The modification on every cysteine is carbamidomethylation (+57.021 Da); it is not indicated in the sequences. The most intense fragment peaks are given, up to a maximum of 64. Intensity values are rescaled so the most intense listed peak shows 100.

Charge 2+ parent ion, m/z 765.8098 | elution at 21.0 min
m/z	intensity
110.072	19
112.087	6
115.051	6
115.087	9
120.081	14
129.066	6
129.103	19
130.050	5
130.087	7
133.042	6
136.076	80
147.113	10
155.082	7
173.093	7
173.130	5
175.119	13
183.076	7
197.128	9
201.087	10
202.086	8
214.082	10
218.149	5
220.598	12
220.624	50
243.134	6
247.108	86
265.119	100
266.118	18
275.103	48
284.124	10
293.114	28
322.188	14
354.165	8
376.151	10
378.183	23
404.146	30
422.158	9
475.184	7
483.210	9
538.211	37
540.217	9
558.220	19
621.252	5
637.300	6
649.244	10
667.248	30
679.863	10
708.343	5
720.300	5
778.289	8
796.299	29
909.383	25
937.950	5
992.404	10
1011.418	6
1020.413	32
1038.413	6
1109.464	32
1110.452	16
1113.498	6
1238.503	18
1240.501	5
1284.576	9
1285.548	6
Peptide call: EYEAT(fo)LEECCAK - fairly high
Elemental formula: C62H95N15O26S2; Theoretical neutral mass: 1529.6014 Da; Explained intensity: 58%; Bonds covered: 10 of 11; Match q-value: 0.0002; From protein: Albumin (ALB, P02769); Location: 375-386; Stretches of unproven order: E1-Y2
Annotation:
265.119,a2
136.076,imm. Y
275.103,b2-H2O
538.211,y4
1020.413,y8-H2O
1109.464,y9
667.248,y5
404.146,b3-H2O
796.299,y6
293.114,b2
909.383,y7
378.183,y3
129.103,y1-H2O
1238.503,y10
649.244,y5-H2O
147.113,y1
201.087,int(EA)
422.158,b3
778.289,y6-H2O
475.184,b4-H2O
130.087,y1-NH3
173.093,int(EA-CO)
183.076,int(EA-H2O)
133.042,imm. C(cam)
243.134,int(T(fo)L)
1038.413,y8
218.149,y2

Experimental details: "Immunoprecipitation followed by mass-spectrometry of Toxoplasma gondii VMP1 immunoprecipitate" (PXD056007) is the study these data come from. Species: Toxoplasma gondii RH. Experimental condition: strain: RH TIR1; material: tachyzoites grown in human foreskin fibroblasts; genotype: parental (RHTIR1); treatment: no auxin (IAA); time: 48 h post-infection; extract: anti-HA immunoprecipitate. Cleaved with trypsin. Fragmentation by HCD; spectra measured on Q Exactive HF.